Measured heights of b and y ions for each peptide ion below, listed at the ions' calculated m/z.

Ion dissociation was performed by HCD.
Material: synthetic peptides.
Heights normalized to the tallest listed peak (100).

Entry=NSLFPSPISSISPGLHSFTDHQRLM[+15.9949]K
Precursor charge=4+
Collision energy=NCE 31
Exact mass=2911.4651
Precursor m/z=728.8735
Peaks
- 147.113|8 y1
- 202.082|35 b2
- 315.164|100 y7 3+
- 315.166|100 b3
- 414.729|6 y6 2+
- 462.235|14 b4
- 561.619|8 y14 3+
- 563.333|3 y4
- 590.630|5 y15 3+
- 628.325|6 y16 3+
- 639.817|3 y10 2+
- 646.320|3 b6
- 686.346|6 y18 3+
- 691.392|3 y5
- 708.346|8 y11 2+
- 756.392|44 y20 3+
- 785.402|9 y21 3+
- 793.399|7 y13 2+
- 817.753|14 y22 3+
- 828.451|15 y6
- 841.925|39 y14 2+
- 856.456|6 b8
- 861.446|5 b17 2+
- 866.776|16 y23 3+
- 885.441|33 y15 2+
- 941.983|8 y16 2+
- 943.478|5 y7
- 943.488|5 b9
- 985.499|13 y17 2+
- 985.505|13 b19 2+
- 1029.015|49 y18 2+
- 1030.520|7 b10
- 1044.526|4 y8
- 1085.557|8 y19 2+
- 1134.084|13 y20 2+
- 1177.600|6 y21 2+
END

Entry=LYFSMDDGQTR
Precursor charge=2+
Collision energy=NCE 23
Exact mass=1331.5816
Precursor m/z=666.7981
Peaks
- 175.119|3 y1
- 276.167|5 y2
- 277.155|79 b2
- 404.225|1 y3
- 411.674|2 y7 2+
- 424.223|18 b3
- 455.190|1 y8 2+
- 461.247|9 y4
- 511.255|7 b4
- 528.724|52 y9 2+
- 576.274|11 y5
- 610.256|13 y10 2+
- 642.296|4 b5
- 691.301|35 y6
- 757.323|3 b6
- 822.341|28 y7
- 872.349|2 b7
- 909.373|64 y8
- 1056.442|100 y9
- 1057.430|32 b9
- 1158.477|1 b10
- 1219.505|7 y10
END

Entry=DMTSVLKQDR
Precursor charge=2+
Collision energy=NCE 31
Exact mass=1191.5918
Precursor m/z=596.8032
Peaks
- 175.119|35 y1
- 247.075|42 b2
- 290.146|6 y2
- 330.195|4 y5 2+
- 348.122|19 b3
- 379.730|9 y6 2+
- 418.204|29 y3
- 423.246|30 y7 2+
- 435.154|7 b4
- 473.769|65 y8 2+
- 534.223|6 b5
- 539.290|28 y9 2+
- 546.299|63 y4
- 647.307|3 b6
- 659.383|100 y5
- 758.452|40 y6
- 845.484|70 y7
- 903.460|3 b8
- 946.532|63 y8
- 1018.487|8 b9
END

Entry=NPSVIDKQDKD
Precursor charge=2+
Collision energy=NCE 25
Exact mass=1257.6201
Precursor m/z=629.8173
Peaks
- 212.103|30 b2
- 262.140|21 y2
- 299.135|9 b3
- 377.167|9 y3
- 398.203|18 b4
- 480.753|1 y8 2+
- 505.225|5 y4
- 511.287|11 b5
- 524.269|58 y9 2+
- 563.299|72 b10 2+
- 572.796|100 y10 2+
- 626.314|20 b6
- 633.320|35 y5
- 748.347|28 y6
- 754.409|3 b7
- 861.431|64 y7
- 882.468|5 b8
- 960.500|26 y8
- 997.495|21 b9
- 1047.532|20 y9
END

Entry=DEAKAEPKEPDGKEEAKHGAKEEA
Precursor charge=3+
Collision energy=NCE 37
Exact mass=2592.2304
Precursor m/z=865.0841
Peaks
- 245.077|100 b2
- 316.114|26 b3
- 444.209|13 b4
- 476.235|27 y4
- 515.246|65 b5
- 604.294|35 y6
- 644.289|52 b6
- 692.347|12 y13 2+
- 741.341|61 b7
- 741.353|61 y7
- 798.387|22 y15 2+
- 862.902|12 b16 2+
- 862.908|12 y16 2+
- 869.436|23 b8
- 869.448|23 y8
- 975.482|30 y18 2+
- 998.479|17 b9
END

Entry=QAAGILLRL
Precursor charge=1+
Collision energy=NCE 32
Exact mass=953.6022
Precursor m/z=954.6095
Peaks
- 288.203|18 y2
- 328.162|36 b4
- 441.246|59 b5
- 514.371|17 y4
- 554.330|51 b6
- 684.477|19 y6
- 823.515|100 b8
END

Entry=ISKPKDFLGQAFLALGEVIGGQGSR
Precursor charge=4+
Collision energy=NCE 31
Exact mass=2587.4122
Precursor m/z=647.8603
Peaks
- 175.119|2 y1
- 201.123|3 b2
- 252.630|1 y5 2+
- 262.151|1 y2
- 281.141|1 y6 2+
- 319.172|6 y3
- 329.218|2 b3
- 337.683|12 y7 2+
- 387.217|2 y8 2+
- 426.271|1 b4
- 447.231|3 y4
- 451.738|1 y9 2+
- 465.276|1 b8 2+
- 482.610|1 b13 3+
- 504.252|23 y5
- 506.289|2 b14 3+
- 536.791|1 y11 2+
- 543.984|1 b15 3+
- 554.366|1 b5
- 557.816|1 b10 2+
- 561.274|100 y6
- 562.991|2 b16 3+
- 593.335|3 b11 2+
- 606.005|1 b17 3+
- 628.852|1 y13 2+
- 666.869|7 b12 2+
- 669.393|1 b6
- 674.358|44 y7
- 702.386|3 y14 2+
- 723.411|10 b13 2+
- 757.423|1 b22 3+
- 758.930|27 b14 2+
- 773.426|7 y8
- 815.472|11 b15 2+
- 816.461|6 b7
- 843.983|12 b16 2+
- 902.469|2 y9
- 908.504|25 b17 2+
- 929.545|1 b8
- 958.038|8 b18 2+
- 959.490|5 y10
- 986.567|1 b9
- 1072.575|1 y11
- 1114.625|1 b10
- 1185.663|1 b11
- 1332.731|1 b12
- 1445.815|1 b13
- 1516.852|1 b14
END

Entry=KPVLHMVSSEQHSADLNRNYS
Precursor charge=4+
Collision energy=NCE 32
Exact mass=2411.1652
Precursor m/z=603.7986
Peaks
- 106.050|7 y1
- 226.155|5 b2
- 269.113|13 y2
- 288.187|66 b5 2+
- 325.223|4 b3
- 353.707|41 b6 2+
- 403.241|23 b7 2+
- 438.307|23 b4
- 446.757|5 b8 2+
- 458.571|12 b12 3+
- 487.582|13 b13 3+
- 490.273|3 b9 2+
- 511.261|3 b14 3+
- 539.257|7 y4
- 549.603|7 b15 3+
- 554.795|17 b10 2+
- 569.596|2 y15 3+
- 575.366|86 b5
- 588.773|32 y10 2+
- 613.276|4 y16 3+
- 618.824|13 b11 2+
- 652.803|10 y11 2+
- 653.300|37 y5
- 658.962|22 y17 3+
- 687.353|2 b12 2+
- 696.657|14 y18 3+
- 706.407|16 b6
- 715.360|4 b19 3+
- 717.324|6 y12 2+
- 729.680|7 y19 3+
- 760.840|22 y13 2+
- 762.031|100 y20 3+
- 766.384|36 y6
- 766.388|36 b14 2+
- 804.356|90 y14 2+
- 823.901|3 b15 2+
- 853.890|55 y15 2+
- 881.411|29 y7
- 919.410|30 y16 2+
- 952.448|39 y8
- 987.940|16 y17 2+
- 1039.480|50 y9
- 1044.482|5 y18 2+
- 1176.539|9 y10
END

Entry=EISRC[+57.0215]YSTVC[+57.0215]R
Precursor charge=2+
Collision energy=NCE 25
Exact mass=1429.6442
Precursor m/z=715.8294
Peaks
- 175.119|45 y1
- 243.134|12 b2
- 535.266|15 y4
- 551.250|12 y8 2+
- 622.298|16 y5
- 651.308|100 y10 2+
- 785.361|19 y6
- 896.393|13 b7
- 945.392|14 y7
- 1096.509|22 b9
END

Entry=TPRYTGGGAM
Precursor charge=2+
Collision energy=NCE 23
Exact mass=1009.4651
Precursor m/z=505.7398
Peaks
- 150.058|73 y1
- 199.108|1 b2
- 221.095|18 y2
- 278.117|4 y3
- 335.138|2 y4
- 355.209|2 b3
- 392.160|3 y5
- 395.696|12 b8 2+
- 431.214|46 b9 2+
- 455.216|7 y9 2+
- 493.208|2 y6
- 518.272|3 b4
- 619.320|9 b5
- 656.271|2 y7
- 676.341|6 b6
- 733.363|10 b7
- 790.384|42 b8
- 812.372|3 y8
- 861.421|100 b9
- 909.425|1 y9
END

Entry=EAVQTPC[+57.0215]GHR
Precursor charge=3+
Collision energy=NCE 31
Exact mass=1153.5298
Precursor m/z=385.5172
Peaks
- 175.119|30 y1
- 201.087|9 b2
- 265.119|6 y4 2+
- 312.178|7 y2
- 313.645|100 y5 2+
- 364.169|16 y6 2+
- 369.199|42 y3
- 428.198|1 y7 2+
- 529.230|52 y4
- 626.283|83 y5
- 727.330|14 y6
- 855.389|2 y7
END

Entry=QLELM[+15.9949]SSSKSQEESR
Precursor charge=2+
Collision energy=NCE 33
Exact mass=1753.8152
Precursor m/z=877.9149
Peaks
- 175.119|18 y1
- 242.150|32 b2
- 262.151|47 y2
- 371.193|59 b3
- 391.194|21 y3
- 520.236|17 y4
- 562.763|29 y10 2+
- 631.312|13 b5
- 692.822|22 y12 2+
- 735.327|61 y6
- 757.344|32 y13 2+
- 863.422|15 y7
- 950.454|34 y8
- 1037.486|58 y9
- 1124.518|100 y10
- 1271.553|29 y11
- 1384.637|21 y12
- 1513.680|18 y13
END

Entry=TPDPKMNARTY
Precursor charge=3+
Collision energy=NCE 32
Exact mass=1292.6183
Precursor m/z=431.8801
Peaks
- 182.081|1 y1
- 199.108|4 b2
- 283.129|1 y2
- 314.135|5 b3
- 378.179|1 y6 2+
- 428.205|1 b8 2+
- 439.230|3 y3
- 442.226|14 y7 2+
- 490.753|100 y8 2+
- 506.256|1 b9 2+
- 510.267|7 y4
- 539.282|1 b5
- 548.266|9 y9 2+
- 596.793|6 y10 2+
- 624.310|17 y5
- 670.323|1 b6
- 755.350|33 y6
- 883.445|7 y7
- 980.498|6 y8
- 1095.525|1 y9
END

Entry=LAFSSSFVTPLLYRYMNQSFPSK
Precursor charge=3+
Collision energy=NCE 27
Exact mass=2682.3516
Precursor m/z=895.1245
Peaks
- 147.113|3 y1
- 185.128|53 b2
- 234.145|2 y2
- 331.198|49 y3
- 332.197|26 b3
- 419.229|11 b4
- 478.266|7 y4
- 506.261|3 b5
- 565.298|5 y5
- 593.293|3 b6
- 629.306|2 y10 2+
- 693.357|2 y6
- 710.838|2 y11 2+
- 740.361|3 b7
- 807.400|3 y7
- 839.430|2 b8
- 872.448|43 y14 2+
- 873.467|21 b15 2+
- 922.972|58 y15 2+
- 972.506|69 y16 2+
- 1046.040|44 y17 2+
- 1089.556|58 y18 2+
- 1133.072|61 y19 2+
- 1176.588|72 y20 2+
- 1177.088|100 b20 2+
- 1250.122|31 y21 2+
- 1285.641|11 y22 2+
- 1743.889|4 y14
END